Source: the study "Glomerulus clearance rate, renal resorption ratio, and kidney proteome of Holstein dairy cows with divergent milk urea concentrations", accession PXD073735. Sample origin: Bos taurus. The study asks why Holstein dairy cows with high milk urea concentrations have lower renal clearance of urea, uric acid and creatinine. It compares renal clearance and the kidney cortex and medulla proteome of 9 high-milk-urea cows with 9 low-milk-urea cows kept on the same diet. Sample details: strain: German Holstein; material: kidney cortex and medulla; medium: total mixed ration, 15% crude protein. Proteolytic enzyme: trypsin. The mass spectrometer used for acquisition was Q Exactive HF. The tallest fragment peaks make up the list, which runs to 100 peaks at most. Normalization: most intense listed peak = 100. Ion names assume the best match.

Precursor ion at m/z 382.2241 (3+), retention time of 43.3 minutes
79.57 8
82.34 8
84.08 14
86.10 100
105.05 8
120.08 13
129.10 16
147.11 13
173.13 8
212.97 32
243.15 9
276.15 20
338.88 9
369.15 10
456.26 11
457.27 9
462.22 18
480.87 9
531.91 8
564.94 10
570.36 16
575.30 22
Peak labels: 147.11: y1+ +K, 276.15: y2+ +E, 462.22: y4+ +GE, 575.30: y5+ +L, 457.27: b5+, 570.36: b6+ +L, 129.10: y1-H2O+, 84.08: imm K-NH3, 86.10: imm L/I
Peptide: KAAVSLLGEEK (0.99)
Modified residues: none | Elemental formula: C50H89N13O17 | Monoisotopic mass: 1143.6499 Da | Precursor mass error: +0.5 ppm | Intensity explained: 62% | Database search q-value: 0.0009 | Protein: Receptor expression-enhancing protein 5 (REEP5, Q29RM3) | Residues the ladder does not order: K1-S5, G8-E9